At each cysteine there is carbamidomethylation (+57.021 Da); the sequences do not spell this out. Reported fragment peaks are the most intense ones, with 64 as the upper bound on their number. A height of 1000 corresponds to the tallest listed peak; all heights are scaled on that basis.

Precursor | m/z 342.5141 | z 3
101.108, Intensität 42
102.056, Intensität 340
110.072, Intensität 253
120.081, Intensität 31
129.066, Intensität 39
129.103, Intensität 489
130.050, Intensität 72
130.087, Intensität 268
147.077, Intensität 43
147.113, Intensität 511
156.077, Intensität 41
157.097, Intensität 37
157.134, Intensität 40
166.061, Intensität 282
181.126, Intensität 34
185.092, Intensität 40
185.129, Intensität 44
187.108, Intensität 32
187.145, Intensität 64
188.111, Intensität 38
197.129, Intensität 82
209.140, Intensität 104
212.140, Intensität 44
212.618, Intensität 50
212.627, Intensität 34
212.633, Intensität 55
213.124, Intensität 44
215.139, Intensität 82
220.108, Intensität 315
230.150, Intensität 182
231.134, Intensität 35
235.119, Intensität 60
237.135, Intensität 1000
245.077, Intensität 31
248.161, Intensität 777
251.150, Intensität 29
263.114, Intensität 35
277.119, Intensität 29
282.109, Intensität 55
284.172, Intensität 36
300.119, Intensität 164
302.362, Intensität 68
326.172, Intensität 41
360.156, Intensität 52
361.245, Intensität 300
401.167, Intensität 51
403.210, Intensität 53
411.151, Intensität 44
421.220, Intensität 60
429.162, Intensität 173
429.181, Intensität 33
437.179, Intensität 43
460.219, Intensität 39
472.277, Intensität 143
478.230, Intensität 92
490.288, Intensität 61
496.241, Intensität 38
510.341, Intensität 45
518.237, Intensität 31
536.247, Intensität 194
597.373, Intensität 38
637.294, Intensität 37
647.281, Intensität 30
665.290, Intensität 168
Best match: VHPSDEITK
Estimated probability: 0.99
Mods: none
Calculated monoisotopic mass: 1024.5189 Da
Mass error: +1.5 ppm
Cleavages seen: 6 of 8
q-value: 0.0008
Order taken from the database: V1-H2, P3-S4
Peak assignments:
  101.108 imm(K)
  102.056 imm(E)
  110.072 imm(H)
  129.103 y1-18
  130.087 y1-17
  147.113 y1
  157.097 internal PS-28
  181.126 y3^2+
  185.092 internal PS
  187.145 internal IT-28
  197.129 internal IT-18
  209.140 a2
  215.139 internal IT
  230.150 y2-18
  231.134 y2-17
  235.119 internal HP
  237.135 b2
  245.077 internal DE
  248.161 y2
  282.109 internal PSD-18
  300.119 internal PSD
  361.245 y3
  403.210 b4-18
  421.220 b4
  429.162 internal PSDE
  437.179 internal HPSD
  472.277 y4-18
  490.288 y4
  518.237 b5-18
  536.247 b5
  637.294 a6
  647.281 b6-18
  665.290 b6

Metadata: Origin (species): Legionella pneumophila. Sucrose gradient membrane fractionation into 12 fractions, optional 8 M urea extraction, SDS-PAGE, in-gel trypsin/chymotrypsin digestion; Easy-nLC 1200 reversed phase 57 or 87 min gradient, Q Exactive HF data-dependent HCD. The sample was digested using trypsin. MS/MS fragmentation: HCD.